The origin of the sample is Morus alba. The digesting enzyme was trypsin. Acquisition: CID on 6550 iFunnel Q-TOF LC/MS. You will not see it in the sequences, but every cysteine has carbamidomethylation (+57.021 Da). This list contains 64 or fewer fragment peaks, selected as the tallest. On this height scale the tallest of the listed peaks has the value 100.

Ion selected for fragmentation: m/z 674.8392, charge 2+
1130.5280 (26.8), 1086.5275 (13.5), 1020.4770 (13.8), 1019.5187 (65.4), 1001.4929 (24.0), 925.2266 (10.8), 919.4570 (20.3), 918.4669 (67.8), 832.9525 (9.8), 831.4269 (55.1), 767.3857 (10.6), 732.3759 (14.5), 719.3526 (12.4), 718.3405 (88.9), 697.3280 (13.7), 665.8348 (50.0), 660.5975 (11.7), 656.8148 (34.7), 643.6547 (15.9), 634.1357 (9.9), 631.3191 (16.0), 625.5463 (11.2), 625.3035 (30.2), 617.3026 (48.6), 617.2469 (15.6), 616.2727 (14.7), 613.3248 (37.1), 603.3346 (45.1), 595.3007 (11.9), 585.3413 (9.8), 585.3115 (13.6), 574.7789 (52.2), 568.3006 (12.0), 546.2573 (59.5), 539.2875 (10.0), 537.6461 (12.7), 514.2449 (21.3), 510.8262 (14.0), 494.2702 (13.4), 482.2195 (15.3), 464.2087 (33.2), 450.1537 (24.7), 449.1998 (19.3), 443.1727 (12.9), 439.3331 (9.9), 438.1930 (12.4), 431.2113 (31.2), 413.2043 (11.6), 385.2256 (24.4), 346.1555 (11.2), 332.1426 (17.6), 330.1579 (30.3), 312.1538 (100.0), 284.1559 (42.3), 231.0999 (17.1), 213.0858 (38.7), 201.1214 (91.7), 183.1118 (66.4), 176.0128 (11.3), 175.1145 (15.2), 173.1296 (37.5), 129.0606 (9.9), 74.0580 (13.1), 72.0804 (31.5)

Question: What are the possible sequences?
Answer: VTETSLTANQER (99%)

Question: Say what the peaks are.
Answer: 72.0804 is immonium V, 173.1296 is a2, 183.1118 is b2-H2O, 201.1214 is b2, 312.1538 is b3-H2O, 332.1426 is internal TET, 413.2043 is b4-H2O, 431.2113 is b4, 546.2573 is y4, 574.7789 is y10²⁺, 603.3346 is a6, 613.3248 is b6-H2O, 617.3026 is y5, 625.3035 is y11²⁺, 631.3191 is b6, 665.8348 is parent-H2O²⁺, 718.3405 is y6, 732.3759 is b7, 831.4269 is y7, 918.4669 is y8, 1001.4929 is y9-H2O, 1019.5187 is y9, 1130.5280 is y10-H2O

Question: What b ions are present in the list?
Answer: b2, b4, b6 and b7.